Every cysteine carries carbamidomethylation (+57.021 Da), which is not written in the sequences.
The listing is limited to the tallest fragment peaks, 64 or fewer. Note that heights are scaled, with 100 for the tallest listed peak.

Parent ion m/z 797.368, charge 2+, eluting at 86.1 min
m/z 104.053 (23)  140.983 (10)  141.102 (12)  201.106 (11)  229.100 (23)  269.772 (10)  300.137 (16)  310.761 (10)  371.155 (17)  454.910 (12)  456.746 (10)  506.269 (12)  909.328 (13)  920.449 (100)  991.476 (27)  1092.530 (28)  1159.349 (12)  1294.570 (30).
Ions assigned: 104.053 (imm. M), 201.106 (a(2)), 229.100 (b(2)), 300.137 (b(3)), 371.155 (int PASD), 506.269 (y(4)), 920.449 (y(8)), 991.476 (y(9)), 1092.530 (y(10)), 1294.570 (y(12))
First choice: MPASDTAPTSEYAPR (strong, 90%)
Formula: C67H104N18O25S; Share of listed intensity explained: 76%; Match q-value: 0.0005; Protein match: Reticulon-like protein (LOC112279908, A9TWT4); Protein positions: 22-36

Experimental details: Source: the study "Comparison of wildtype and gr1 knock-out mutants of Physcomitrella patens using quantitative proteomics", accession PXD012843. Organism of origin: Physcomitrium patens. Conditions of this sample: material: protonema; treatment: high light; time: 1 h; mixed genotypes: wild type background (plastid roGFP2 sensor line) and gr1 knockout. Peptides were generated by digestion with trypsin. Run on Q Exactive, fragmented with HCD.